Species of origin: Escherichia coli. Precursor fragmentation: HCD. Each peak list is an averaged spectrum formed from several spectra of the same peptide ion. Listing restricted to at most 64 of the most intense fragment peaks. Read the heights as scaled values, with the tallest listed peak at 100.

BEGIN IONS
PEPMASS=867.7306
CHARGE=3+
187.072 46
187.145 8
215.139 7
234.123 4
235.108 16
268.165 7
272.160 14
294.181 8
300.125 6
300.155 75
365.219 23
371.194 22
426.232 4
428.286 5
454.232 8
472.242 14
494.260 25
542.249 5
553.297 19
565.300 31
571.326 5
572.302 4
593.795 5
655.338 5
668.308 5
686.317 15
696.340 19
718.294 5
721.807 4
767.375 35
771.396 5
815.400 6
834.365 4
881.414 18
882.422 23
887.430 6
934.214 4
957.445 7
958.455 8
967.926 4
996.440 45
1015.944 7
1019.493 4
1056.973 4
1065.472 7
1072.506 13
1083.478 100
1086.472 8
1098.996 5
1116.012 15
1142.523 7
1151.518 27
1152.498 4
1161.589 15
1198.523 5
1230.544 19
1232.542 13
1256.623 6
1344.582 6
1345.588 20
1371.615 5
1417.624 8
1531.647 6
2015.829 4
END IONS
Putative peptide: DAIATVNKQEDAN[Deamidated]FSN[Deamidated]NAMAEAFK (45%) or DAIATVNKQEDAN[Deamidated]FSNN[Deamidated]AMAEAFK (45%)
The doubt is over which residue is modified.
From protein: Small ribosomal subunit protein bS1 (rpsA, P0AG67)
Position in protein: 529-552
Protein's organism: Escherichia coli
Explained peaks (top candidate): b2 (187.07), FS internal (235.11), a3 (272.16), y2 (294.18), b3 (300.16), y3 (365.22), b4 (371.19), b5-18 (454.23), b5 (472.24), y4 (494.26), y10(2+) (542.25), b6-18 (553.30), y5 (565.30), b13(2+) (686.32), y6 (696.34), y7 (767.38), y8 (881.41), y9 (996.44), y18(2+) (1015.94), y19-17(2+) (1056.97), y19(2+) (1065.47), y10 (1083.48), y20(2+) (1116.01), y21-18(2+) (1142.52), y21(2+) (1151.52), y11 (1230.54), b12 (1256.62), y12 (1345.59), b13 (1371.62), y14 (1531.65)